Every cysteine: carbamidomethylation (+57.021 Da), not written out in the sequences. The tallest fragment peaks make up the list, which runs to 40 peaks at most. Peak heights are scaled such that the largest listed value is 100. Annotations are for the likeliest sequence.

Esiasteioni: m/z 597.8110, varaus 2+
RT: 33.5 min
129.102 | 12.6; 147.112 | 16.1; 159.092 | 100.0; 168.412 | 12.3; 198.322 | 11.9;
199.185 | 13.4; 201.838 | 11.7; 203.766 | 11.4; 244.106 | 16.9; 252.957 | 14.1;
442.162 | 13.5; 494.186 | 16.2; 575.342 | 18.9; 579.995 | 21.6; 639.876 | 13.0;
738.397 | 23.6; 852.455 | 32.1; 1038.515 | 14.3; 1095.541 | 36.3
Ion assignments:
129.102  a2+
147.112  y1+
159.092  immonium W
244.106  int(GW)
494.186  int(NYDT)
575.342  y5+
738.397  y6+
852.455  y7+
1038.515  y8+
1095.541  y9+
Candidate sequences: {"VGWNYDTLVK": "99%"}
Mods: none
Calculated mass: 1193.6081 Da
Explained intensity: 70%
Bond coverage: 6 of 9
Neutral mass: 1193.607 Da

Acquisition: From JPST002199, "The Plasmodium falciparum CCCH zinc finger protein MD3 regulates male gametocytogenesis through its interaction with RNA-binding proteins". The study asks how the CCCH zinc finger protein MD3 controls male gametocyte development in Plasmodium falciparum. Proximity labelling (BioID) of MD3 in gametocytes, followed by mass spectrometry of the biotinylated proteins, was used to map its interaction network. The sample: organism: Plasmodium falciparum. Enzyme used for proteolysis: trypsin. Fragmented by HCD.